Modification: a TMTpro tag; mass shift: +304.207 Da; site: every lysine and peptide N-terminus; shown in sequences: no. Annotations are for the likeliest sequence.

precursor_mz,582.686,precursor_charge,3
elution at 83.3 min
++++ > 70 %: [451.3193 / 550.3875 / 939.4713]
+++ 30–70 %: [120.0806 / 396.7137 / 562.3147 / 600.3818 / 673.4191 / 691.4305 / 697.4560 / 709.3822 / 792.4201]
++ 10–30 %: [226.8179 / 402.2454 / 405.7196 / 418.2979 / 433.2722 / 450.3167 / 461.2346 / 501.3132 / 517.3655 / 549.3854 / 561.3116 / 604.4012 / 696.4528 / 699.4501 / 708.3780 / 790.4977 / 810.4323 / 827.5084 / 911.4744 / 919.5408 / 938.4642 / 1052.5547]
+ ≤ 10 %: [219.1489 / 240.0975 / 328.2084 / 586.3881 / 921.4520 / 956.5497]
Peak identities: 402.25 -> y3 | 418.30 -> b1 | 501.31 -> y4 | 517.37 -> b2 | 586.39 -> b3-H2O | 600.38 -> y5 | 604.40 -> b3 | 673.42 -> b4-H2O | 691.43 -> b4 | 699.45 -> y6 | 790.50 -> b5 | 827.51 -> y7 | 919.54 -> b6 | 956.55 -> y8
Rank 1: IVSSVEQVVVLNR, probability 99%
Modified residues: only the fixed ones | Calculated mass: 1745.0372 Da | Backbone bonds with an ion: 10 of 12 | Protein's organism: Bdellovibrio bacteriovorus
Probable second peptide in the scan: QEFTELFVK (3+), giving 451.32 -> y1 | 550.39 -> y2 | 562.31 -> b2 | 697.46 -> y3 | 709.38 -> b3 | 810.43 -> b4 | 939.47 -> b5 | 1052.55 -> b6

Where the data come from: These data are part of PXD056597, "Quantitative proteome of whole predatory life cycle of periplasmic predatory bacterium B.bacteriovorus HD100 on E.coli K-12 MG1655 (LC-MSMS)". The biological source of the sample is Bdellovibrio bacteriovorus HD100. Recorded for this sample: strain: HD100 and K-12 MG1655; material: cell pellet; genotype: wild type; medium: Ca/HEPES buffer. Peptides were generated by digestion with trypsin. Acquisition was done on Orbitrap Fusion Lumos.